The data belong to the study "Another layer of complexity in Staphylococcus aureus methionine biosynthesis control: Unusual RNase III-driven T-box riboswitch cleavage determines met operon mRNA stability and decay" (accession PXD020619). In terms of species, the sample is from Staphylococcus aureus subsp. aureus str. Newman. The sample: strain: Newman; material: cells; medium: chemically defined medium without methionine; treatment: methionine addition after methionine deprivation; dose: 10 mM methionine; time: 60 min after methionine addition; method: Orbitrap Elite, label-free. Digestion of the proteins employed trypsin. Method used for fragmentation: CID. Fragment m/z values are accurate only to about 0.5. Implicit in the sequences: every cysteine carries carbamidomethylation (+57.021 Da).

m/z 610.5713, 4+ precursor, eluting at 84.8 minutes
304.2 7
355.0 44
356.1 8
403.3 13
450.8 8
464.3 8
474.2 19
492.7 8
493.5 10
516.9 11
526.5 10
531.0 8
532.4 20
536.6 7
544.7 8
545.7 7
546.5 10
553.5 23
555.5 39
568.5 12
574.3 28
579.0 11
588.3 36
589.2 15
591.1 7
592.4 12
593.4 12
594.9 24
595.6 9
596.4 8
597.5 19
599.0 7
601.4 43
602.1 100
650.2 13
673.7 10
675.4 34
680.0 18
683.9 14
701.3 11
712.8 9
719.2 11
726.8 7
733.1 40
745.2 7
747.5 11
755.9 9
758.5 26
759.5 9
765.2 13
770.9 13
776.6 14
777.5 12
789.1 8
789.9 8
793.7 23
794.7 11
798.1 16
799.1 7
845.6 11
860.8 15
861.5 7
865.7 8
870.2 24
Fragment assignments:
| m/z | ion |
|---|---|
| 304.2 | y2 |
| 403.3 | y3 |
| 474.2 | y4 |
| 588.3 | y5 |
| 701.3 | y6 |
| 758.5 | y7 |
| 845.6 | y8 |
| 553.5 | b10^2 |
| 675.4 | b12^2 |
| 719.2 | b13^2 |
| 747.5 | b14^2 |
| 798.1 | b15^2 |
| 870.2 | b17^2 |
| 589.2 | y5 isotope |
| 759.5 | y7 isotope |
Rank 1: KLAHEINADLIMSGTSGLNAVER [99%]
Modifications: none; Error: -1.1 ppm; Explained intensity: 26%; Protein: Putative universal stress protein SAV1710 (SAV1710, Q99TF3); Residues whose order the peaks leave open: K1-L10, I11-M12, E22-R23